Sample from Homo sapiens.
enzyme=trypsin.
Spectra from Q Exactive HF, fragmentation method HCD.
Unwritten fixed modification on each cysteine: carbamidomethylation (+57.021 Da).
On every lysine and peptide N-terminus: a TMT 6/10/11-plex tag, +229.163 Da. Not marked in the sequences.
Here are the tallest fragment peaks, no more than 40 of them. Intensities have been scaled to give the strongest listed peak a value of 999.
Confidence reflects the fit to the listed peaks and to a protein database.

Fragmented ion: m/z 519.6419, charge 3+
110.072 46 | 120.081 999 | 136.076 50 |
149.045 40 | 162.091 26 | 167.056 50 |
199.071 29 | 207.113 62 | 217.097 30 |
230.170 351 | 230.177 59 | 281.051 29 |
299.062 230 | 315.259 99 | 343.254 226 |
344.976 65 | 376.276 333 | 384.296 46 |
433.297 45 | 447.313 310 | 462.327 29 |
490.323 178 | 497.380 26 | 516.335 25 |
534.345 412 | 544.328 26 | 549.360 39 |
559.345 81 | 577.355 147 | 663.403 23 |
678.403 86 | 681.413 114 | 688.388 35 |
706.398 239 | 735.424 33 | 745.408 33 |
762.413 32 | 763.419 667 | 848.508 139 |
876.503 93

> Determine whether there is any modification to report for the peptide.
No, there is none to report.

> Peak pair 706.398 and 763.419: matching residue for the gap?
Subtraction gives 57.021, which matches the residue mass of glycine (G) (57.021).

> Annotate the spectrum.
y1 +K = 376.276; y2 +A = 447.313; y3 +S = 534.345; y4 +F = 681.413; b1 +L = 343.254; b2 +F = 490.323; b3 +S = 577.355; b4 +E = 706.398; b5 +G = 763.419; b6 +L = 876.503; y3-H2O = 516.335; y4-H2O = 663.403; b3-H2O = 559.345; b4-H2O = 688.388; b5-H2O = 745.408; a1 = 315.259; a2 = 462.327; a3 = 549.360; a4 = 678.403; a5 = 735.424; a6 = 848.508; imm. F = 120.081; cleaved tag = 230.170

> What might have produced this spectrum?
LFSEGLFSAK
Posterior probability: 99%